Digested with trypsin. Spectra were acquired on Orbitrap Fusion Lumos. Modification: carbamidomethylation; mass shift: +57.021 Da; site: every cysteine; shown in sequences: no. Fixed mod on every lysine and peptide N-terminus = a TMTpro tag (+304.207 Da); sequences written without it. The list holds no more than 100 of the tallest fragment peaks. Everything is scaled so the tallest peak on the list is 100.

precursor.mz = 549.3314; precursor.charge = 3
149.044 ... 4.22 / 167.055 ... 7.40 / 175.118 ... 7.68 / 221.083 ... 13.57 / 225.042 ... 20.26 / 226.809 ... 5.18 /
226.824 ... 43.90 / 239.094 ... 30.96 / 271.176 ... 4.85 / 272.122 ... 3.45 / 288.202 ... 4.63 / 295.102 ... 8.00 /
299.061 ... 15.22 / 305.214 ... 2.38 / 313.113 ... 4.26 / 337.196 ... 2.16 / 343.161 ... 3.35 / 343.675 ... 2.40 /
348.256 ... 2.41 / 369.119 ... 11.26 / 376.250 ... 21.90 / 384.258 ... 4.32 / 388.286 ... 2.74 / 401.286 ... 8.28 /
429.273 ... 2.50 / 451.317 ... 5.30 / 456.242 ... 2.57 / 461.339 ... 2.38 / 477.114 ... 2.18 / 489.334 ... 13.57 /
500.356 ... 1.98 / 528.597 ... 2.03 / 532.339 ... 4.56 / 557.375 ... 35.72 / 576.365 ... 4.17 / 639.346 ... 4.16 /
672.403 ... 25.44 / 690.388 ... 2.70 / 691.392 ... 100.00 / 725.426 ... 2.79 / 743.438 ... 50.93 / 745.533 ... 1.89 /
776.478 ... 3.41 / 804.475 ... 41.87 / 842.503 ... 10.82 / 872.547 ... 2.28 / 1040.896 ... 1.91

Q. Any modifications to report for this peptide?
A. The answer is no.

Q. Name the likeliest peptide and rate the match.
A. AISDLVADGVLIR (confidence 0.99)

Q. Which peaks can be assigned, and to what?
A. 691.392 [b4], 743.438 [y7], 804.475 [b5], 557.375 [y5], 672.403 [y6], 376.250 [b1], 489.334 [b2], 842.503 [y8], 401.286 [y3], 175.118 [y1], 271.176 [y2-NH3], 288.202 [y2], 384.258 [y3-NH3], 576.365 [b3], 272.122 [int. DGV], 776.478 [a5], 343.161 [int. VADG], 725.426 [y7-H2O], 348.256 [a1], 305.214 [cleaved tag], 461.339 [a2], 500.356 [y4]

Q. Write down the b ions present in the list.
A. b1, b2, b3, b4 and b5.

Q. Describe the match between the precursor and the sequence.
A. The error is -0.7 ppm relative to the theoretical m/z of 549.3318.

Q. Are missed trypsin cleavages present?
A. None present.